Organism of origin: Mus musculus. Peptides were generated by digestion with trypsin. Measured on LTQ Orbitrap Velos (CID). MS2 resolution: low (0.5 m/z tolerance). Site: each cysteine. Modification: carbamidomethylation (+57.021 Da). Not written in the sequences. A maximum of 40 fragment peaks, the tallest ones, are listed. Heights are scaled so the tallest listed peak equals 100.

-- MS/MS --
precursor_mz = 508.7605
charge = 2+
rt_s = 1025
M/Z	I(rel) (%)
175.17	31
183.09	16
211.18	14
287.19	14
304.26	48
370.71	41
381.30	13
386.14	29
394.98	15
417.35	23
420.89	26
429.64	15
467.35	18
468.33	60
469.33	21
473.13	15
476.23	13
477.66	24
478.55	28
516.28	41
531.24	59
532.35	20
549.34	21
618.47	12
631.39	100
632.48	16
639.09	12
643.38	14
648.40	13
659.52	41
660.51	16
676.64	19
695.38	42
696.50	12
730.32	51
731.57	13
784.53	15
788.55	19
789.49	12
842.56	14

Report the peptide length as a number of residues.
9 residues long.

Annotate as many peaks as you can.
287.19 -> b3+; 381.30 -> y3+; 386.14 -> b4+; 468.33 -> y4+; 469.33 -> y4+ 13C; 531.24 -> b5-H2O+; 549.34 -> b5+; 631.39 -> y5+; 632.48 -> y5+ 13C; 730.32 -> y6+

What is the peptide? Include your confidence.
#1 GTQVYSPEK(+8) - strong, 95%

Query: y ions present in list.
y3, y4, y5 and y6.